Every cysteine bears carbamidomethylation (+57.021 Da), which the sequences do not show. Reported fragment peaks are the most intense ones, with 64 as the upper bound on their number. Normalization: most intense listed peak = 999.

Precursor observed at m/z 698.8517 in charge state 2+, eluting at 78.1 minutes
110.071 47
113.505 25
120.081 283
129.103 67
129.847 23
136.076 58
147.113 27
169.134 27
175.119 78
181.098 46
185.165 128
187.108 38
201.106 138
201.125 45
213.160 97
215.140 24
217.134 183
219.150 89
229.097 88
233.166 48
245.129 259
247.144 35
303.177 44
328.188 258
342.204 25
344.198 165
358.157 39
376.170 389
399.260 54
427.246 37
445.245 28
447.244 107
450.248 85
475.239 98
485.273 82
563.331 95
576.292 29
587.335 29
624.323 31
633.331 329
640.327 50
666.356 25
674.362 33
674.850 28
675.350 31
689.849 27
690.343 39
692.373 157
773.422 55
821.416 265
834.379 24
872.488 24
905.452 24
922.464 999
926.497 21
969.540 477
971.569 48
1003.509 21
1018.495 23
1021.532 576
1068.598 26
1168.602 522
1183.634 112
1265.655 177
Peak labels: y1 +R (175.119), y2 +Q (303.177), y3 +F (450.248), y4 +L (563.331), y5 +E (692.373), y6 +E (821.416), y7 +T (922.464), y8 +V (1021.532), y9 +F (1168.602), y10 +P (1265.655), y10++ (633.331), b3 +MPF (376.170), b4 +V (475.239), b5 +T (576.292), b7 +EE (834.379), y5-H2O (674.362), y5-NH3 (675.350), y10-H2O++ (624.323), b3-H2O (358.157), a2 (201.106), a4 (447.244), p-H2O++ (689.849), p-NH3++ (690.343), int VT (201.125), int PF-CO (217.134), int FV-CO (219.150), int PF (245.129), int FV (247.144), int PFV (344.198), int PFVT (445.245), F immonium (120.081)
Likeliest peptide: MPFVTEELFQR - confident, 99%
Molecular formula: C64H97N15O18S | Theoretical neutral mass: 1395.6857 Da | Precursor error: +2.3 ppm | Matched intensity: 71% | Taxon: Mus musculus | Measured neutral mass: 1395.689 Da | Stretches of unproven order: none

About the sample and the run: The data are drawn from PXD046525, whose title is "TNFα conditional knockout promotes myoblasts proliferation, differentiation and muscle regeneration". The biological material was derived from Mus musculus. The study asks how loss of TNFα in muscle affects myoblast differentiation and which proteins in the TNFα pathway change. Primary myoblasts from floxed control and TNFα conditional knockout mice were differentiated for 2 days, and their nuclear and cytoplasmic proteins were profiled separately. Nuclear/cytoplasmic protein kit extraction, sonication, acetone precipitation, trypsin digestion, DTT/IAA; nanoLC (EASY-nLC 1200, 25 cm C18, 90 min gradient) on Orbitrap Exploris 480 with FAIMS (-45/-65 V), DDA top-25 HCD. Conditions of this sample: material: primary myoblasts; genotype: floxed control (Tnf flox); time: 2 days differentiation; extract: cytoplasmic protein fraction. Proteolysis was carried out with trypsin. Measured on Orbitrap Exploris 480 (HCD).